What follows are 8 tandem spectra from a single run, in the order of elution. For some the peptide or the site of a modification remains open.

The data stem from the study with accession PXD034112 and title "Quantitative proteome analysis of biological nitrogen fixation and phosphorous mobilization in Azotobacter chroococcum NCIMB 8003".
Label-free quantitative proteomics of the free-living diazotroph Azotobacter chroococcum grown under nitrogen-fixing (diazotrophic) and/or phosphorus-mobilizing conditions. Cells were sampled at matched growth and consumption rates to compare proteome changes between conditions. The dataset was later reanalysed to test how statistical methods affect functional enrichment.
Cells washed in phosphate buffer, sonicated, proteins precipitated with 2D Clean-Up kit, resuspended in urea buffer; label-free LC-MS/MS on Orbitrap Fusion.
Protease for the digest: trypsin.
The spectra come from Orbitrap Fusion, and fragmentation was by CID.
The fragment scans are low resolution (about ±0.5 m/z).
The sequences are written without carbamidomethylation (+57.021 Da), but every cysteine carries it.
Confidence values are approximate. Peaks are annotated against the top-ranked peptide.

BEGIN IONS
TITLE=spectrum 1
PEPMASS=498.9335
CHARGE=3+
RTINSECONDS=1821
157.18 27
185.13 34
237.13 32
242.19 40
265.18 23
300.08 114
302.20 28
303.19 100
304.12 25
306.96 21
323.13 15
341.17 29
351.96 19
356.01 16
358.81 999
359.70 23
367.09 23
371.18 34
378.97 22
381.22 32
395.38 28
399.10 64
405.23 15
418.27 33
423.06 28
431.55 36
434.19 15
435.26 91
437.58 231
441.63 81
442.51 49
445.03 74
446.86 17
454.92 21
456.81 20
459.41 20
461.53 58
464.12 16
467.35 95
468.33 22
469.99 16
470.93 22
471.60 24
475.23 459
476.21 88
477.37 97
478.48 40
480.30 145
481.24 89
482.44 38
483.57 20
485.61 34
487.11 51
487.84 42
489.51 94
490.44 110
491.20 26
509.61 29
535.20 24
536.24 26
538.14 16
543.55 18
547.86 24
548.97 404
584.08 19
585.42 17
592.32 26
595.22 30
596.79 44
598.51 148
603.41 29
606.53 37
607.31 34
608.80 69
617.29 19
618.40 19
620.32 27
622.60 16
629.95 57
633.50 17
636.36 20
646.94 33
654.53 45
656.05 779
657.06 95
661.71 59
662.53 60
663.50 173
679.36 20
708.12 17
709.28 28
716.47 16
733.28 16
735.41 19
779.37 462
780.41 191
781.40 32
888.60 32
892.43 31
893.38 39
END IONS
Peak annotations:
  303.19 y3 +GAR
  418.27 y4 +N(deam)
  475.23 y5 +G
  603.41 y6 +K
  358.81 y7 2+ +L
  480.30 y10 2+ +AGD
  548.97 y11 2+ +H
  598.51 y12 2+ +V
  656.05 y13 2+ +D
  185.13 b2 +AL
  300.08 b3 +D
  536.24 b5 +VH
  779.37 b8 +AGD
  892.43 b9 +L
  596.79 b12 2+ +KGN(deam)
  437.58 y13 3+ or b9-H2O 2+
  476.21 y5 isotope
  780.41 b8 isotope
Suggested sequence: ALDVHAGDLKGN(deam)GAR (prob. 98%)
Modified residues: deamidation on N12; Precursor error: +13.4 ppm

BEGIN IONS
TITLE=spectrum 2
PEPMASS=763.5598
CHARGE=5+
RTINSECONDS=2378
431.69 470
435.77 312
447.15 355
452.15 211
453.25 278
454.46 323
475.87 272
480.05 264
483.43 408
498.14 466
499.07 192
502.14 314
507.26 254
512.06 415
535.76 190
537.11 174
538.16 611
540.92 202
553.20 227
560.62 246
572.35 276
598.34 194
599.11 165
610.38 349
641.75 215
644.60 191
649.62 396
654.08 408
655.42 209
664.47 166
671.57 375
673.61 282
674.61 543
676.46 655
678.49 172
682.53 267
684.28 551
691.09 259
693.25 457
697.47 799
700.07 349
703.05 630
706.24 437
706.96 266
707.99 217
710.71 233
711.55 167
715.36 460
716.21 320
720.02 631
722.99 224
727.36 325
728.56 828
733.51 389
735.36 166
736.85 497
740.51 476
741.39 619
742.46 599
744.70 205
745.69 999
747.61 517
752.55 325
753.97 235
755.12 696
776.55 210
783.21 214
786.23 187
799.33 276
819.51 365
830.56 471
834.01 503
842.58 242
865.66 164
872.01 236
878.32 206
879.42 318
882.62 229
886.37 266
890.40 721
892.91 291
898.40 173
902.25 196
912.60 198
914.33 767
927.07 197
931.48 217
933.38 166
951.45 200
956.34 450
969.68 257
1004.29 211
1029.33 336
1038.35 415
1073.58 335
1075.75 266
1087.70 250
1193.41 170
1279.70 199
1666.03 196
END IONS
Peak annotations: no assignments
Suggested sequence: no reliable match

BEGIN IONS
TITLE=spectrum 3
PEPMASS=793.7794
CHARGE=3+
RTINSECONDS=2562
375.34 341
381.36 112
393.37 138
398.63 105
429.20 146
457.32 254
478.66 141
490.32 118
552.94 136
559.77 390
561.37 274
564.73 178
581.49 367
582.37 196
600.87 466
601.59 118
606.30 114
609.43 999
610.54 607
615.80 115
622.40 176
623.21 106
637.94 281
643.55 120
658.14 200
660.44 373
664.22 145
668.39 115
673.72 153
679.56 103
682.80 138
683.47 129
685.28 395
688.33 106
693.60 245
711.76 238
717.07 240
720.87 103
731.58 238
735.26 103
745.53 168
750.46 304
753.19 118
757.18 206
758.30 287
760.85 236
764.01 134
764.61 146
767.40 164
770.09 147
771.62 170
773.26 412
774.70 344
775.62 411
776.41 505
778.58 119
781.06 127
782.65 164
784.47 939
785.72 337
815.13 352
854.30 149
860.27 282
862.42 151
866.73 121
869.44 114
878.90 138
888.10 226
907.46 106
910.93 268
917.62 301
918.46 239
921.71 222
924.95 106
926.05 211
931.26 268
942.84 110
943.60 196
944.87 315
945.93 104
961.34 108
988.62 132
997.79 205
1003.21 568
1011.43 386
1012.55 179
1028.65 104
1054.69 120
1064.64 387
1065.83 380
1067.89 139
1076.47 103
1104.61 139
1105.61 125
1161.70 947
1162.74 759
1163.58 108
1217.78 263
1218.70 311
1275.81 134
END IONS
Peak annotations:
  375.34 y3 +SIR
  490.32 y4 +D
  561.37 y5 +A
  660.44 y6 +V
  917.62 y8 +EQ
  1064.64 y9 +F
  1161.70 y10 +P
  581.49 y10 2+
  637.94 y11 2+ +L
  815.13 y14 2+ +PEQ
  1011.43 y17 2+ +HKK
  622.40 b5
  750.46 b6 +K
  1104.61 b9 +PEQ
  552.94 b9 2+
  1217.78 b10 +L
  609.43 b10 2+
  658.14 b11 2+ +P
  731.58 b12 2+ +F
  860.27 b14 2+ +EQ
  1162.74 y10 isotope
Suggested sequence: VKEHKKPEQLPFEQVADSIR with an M+1 precursor (prob. 99%)
Modified residues: none

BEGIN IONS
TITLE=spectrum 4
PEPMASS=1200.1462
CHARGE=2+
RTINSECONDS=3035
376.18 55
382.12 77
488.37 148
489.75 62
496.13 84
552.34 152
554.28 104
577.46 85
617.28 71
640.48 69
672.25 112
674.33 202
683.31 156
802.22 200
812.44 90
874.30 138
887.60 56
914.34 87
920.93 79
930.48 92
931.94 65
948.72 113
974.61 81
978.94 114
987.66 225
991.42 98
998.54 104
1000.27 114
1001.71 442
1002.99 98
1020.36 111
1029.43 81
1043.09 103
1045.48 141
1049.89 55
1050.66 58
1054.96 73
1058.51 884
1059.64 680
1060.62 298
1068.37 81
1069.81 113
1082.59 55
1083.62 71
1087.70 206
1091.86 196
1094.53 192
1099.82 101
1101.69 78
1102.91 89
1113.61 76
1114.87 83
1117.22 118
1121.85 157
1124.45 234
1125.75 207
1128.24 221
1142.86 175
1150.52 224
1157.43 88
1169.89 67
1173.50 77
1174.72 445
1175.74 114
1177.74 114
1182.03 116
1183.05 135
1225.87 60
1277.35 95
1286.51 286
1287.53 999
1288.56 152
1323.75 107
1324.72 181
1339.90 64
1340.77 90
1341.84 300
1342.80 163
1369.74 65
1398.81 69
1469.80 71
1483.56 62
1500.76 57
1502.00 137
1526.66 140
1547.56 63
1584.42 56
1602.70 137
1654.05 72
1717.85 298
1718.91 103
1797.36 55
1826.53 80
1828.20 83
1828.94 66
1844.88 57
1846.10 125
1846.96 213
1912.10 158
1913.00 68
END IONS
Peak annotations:
  488.37 y4
  674.33 y6 +AD
  802.22 y7 +Q
  930.48 y9 +GA
  1001.71 y10 +A
  1058.51 y11 +G
  1173.50 y12 +D
  1286.51 y13 +I
  1500.76 y15 +TI
  1846.10 y18 +EN(deam)T
  987.66 y19 2+ +K
  1150.52 y22 2+ +VLN
  554.28 b5
  683.31 b6 +E
  1000.27 b9 +N(deam)TT
  1113.61 b10 +I
  1341.84 b12 +ID
  1398.81 b13 +G
  1469.80 b14 +A
  1526.66 b15 +G
  1912.10 b19
  1828.94 y18-NH3
  1323.75 b12-H2O
  1324.72 b12-NH3
  1059.64 y11 isotope
  1342.80 b12 isotope
  1913.00 b19 isotope
Suggested sequence: VVLNKEN(deam)TTIIDGAGAQADIEAR (prob. 25%) / something unlisted (prob. 75%)

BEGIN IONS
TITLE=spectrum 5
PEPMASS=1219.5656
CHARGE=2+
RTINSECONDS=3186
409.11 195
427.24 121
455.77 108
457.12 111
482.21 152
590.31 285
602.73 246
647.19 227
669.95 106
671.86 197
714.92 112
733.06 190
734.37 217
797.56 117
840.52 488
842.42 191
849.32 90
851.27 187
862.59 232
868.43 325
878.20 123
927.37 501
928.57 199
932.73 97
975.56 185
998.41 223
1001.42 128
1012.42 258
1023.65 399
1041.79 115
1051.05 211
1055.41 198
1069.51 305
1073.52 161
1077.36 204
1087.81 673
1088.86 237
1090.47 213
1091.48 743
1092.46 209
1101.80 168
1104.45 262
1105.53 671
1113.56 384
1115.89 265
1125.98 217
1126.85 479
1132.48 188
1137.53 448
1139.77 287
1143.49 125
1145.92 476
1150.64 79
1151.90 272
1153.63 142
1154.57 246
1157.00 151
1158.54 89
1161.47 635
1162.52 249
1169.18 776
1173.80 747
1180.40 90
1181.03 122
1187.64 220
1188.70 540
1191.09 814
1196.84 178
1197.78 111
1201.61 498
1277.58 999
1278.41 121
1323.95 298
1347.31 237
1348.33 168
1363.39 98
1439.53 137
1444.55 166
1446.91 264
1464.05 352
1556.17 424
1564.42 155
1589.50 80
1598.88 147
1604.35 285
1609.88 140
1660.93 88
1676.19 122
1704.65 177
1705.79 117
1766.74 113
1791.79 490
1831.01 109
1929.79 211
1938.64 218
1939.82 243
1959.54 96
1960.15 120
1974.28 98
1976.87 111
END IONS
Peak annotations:
  590.31 y5
  840.52 y7 +YS
  927.37 y8 +S
  1090.47 y9 +Y
  1161.47 y10 +A
  1704.65 y15
  1791.79 y16 +S
  1938.64 y17 +F
  647.19 b5
  734.37 b6 +S
  862.59 b7 +Q
  1091.48 b9 +ND
  1277.58 b11 +AD
  1598.88 b14 +AYS
  1976.87 b18
  1143.49 y10-H2O
  482.21 b4-H2O
  1073.52 b9-H2O or y9-NH3
  1092.46 b9 isotope
  1278.41 b11 isotope
  1705.79 y15 isotope
  1939.82 y17 isotope
Suggested sequence: KLEEFSQNDADAYSYSGALCR(me) (prob. 85%) / something unlisted (prob. 15%)
Modified residues: methylation on R21; Precursor error: +12.7 ppm

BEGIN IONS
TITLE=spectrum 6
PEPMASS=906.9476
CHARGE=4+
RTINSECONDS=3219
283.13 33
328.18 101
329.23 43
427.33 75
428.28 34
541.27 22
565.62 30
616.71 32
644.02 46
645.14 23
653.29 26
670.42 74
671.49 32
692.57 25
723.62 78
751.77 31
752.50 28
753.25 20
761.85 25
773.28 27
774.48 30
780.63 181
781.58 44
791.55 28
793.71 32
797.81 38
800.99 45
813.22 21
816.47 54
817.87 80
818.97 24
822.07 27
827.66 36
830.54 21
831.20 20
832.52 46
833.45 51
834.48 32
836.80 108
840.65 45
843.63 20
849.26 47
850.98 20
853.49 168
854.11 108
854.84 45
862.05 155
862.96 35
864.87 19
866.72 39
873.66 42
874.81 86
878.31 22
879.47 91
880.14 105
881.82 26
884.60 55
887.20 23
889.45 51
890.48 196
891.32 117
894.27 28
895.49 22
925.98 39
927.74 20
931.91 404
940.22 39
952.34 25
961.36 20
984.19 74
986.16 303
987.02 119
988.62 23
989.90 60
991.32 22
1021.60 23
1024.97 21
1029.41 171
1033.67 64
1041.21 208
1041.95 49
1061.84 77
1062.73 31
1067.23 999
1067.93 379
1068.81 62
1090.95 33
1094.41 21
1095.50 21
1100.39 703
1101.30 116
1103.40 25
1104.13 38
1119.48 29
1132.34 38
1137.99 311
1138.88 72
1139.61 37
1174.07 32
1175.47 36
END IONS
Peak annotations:
  780.63 y15 2+
  862.05 y16 2+ +Y
  1041.21 y20 2+
  836.80 y24 3+
  879.47 y25 3+ +E
  931.91 y27 3+ +GV
  986.16 y28 3+ +Y
  1067.23 y30 3+ +NE
  1137.99 y32 3+ +LV
  328.18 b3 +DVL
  427.33 b4 +V
  541.27 b5 +N
  670.42 b6 +E
  833.45 b7 +Y
  890.48 b8 or y17 2+
  671.49 b6 isotope
  834.48 b7 isotope
Suggested sequence: DVLVNEYGVEGNRVDSVGYGESR(me)PVADNATESGR (prob. 45%) / DVLVNEYGVEGNRVDSVGYGE(me)SRPVADNATESGR (prob. 30%) / DVLVNEYGVEGNRVDSVGYGESRPVADNATE(me)SGR (prob. 5%) / something unlisted (prob. 20%)
Positional isomers that this scan does not fully resolve.

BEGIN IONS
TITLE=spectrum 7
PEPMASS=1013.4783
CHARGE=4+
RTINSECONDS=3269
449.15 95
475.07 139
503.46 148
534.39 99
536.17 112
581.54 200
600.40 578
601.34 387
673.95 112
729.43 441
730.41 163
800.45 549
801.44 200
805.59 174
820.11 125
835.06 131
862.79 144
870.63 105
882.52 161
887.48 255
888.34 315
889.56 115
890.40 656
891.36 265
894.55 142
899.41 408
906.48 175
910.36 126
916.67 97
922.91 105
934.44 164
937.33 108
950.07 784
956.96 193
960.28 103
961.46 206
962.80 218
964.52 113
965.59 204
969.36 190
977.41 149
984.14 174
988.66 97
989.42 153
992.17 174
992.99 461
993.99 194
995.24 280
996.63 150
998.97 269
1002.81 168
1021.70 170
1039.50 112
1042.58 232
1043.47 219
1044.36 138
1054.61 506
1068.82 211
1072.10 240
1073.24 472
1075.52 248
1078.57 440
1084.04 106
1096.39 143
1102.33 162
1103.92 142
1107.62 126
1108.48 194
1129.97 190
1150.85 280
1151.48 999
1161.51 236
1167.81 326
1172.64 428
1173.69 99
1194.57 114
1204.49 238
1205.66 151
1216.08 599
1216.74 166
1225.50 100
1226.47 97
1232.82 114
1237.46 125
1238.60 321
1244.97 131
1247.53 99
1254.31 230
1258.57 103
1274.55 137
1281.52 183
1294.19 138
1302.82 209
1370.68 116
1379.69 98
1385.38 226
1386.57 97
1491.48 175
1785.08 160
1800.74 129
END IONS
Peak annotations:
  503.46 y5
  600.40 y6 +P
  729.43 y7 +E
  800.45 y8 +A
  887.48 y9 +S
  988.66 y10 +T
  1075.52 y11 +S
  1204.49 y12 +E
  1078.57 y20 2+
  1370.68 y25 2+
  1216.08 y33 3+
  534.39 b4
  890.40 b7 +QLD
  835.06 b14 2+
  1379.69 a12
  730.41 y7 isotope
  801.44 y8 isotope
  891.36 b7 isotope
  1205.66 y12 isotope
Suggested sequence: YQLEQLDPHGEPFNPEHHQAM(ox)AMEESTSAEPGSVLK with an M+1 precursor (prob. 50%) / YQLEQLDPHGEPFNPEHHQAMAM(ox)EESTSAEPGSVLK with an M+1 precursor (prob. 45%)
Positional isomers that this scan does not fully resolve.

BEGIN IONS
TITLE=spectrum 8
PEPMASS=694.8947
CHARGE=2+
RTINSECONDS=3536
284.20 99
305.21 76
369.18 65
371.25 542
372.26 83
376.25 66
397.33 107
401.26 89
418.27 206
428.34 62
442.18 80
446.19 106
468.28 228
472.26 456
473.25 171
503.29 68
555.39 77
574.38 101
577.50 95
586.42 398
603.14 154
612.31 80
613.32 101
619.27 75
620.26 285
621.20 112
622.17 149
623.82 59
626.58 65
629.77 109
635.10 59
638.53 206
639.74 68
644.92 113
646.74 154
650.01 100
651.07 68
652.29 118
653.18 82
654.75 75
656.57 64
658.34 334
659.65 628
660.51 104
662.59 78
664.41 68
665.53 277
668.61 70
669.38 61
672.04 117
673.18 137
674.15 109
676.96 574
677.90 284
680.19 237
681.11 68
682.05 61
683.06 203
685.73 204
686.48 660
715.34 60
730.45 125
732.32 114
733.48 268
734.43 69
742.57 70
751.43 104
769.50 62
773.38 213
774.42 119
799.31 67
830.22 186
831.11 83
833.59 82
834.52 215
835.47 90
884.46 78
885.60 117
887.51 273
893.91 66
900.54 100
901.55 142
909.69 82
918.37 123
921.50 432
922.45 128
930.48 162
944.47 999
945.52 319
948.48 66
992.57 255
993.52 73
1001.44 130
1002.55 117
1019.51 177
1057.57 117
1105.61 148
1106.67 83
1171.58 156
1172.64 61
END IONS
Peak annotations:
  305.21 y3 +TGK
  376.25 y4 +A
  620.26 y6 +DQ(deam)
  733.48 y7 +L
  834.52 y8 +T
  921.50 y9 +S
  992.57 y10 +A
  1105.61 y11 +L
  659.65 y13 2+ +LV
  284.20 b3 +ALV
  397.33 b4 +L
  468.28 b5 +A
  555.39 b6 +S
  656.57 b7 +T
  769.50 b8 +L
  884.46 b9 +D
  715.34 y7-H2O
  638.53 b7-H2O
  751.43 b8-H2O
  621.20 y6 isotope
  734.43 y7 isotope
  835.47 y8 isotope
  922.45 y9 isotope
  993.52 y10 isotope
  1106.67 y11 isotope
Suggested sequence: ALVLASTLDQ(deam)ATGK (prob. 98%)
Modified residues: deamidation on Q10; Precursor error: +13.7 ppm